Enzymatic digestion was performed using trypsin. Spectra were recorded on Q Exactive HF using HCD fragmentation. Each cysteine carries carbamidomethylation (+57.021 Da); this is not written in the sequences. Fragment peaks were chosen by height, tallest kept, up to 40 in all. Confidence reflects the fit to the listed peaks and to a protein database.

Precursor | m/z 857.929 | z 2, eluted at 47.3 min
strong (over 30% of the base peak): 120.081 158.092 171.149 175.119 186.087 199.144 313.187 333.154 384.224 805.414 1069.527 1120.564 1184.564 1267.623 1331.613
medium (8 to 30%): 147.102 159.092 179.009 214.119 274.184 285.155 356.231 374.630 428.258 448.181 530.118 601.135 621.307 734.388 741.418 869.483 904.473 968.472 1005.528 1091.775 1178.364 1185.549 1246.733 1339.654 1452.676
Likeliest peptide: VVNAFDTYALEM[Oxidation]AVR (confidence 99%)
Molecular formula: C76H119N19O24S | Theoretical neutral mass: 1713.8396 Da | Matched intensity: 78% | Measured neutral mass: 1713.843 Da | Stretches of unproven order: E11-A13
Peak labels: immonium F at 120.08; y1-NH3 at 158.09; a2 at 171.15; y1 at 175.12; int. NA at 186.09; b2 at 199.14; int. VN at 214.12; y2 at 274.18; int. VNA at 285.16; b3 at 313.19; int. NAF at 333.15; a4 at 356.23; b4 at 384.22; y4-CH4SO at 428.26; int. NAFD at 448.18; y5 at 621.31; y6 at 734.39; y7 at 805.41; y8 at 968.47; y9-CH4SO at 1005.53; y9 at 1069.53; y10-CH4SO at 1120.56; y10 at 1184.56; y11-CH4SO at 1267.62; y11 at 1331.61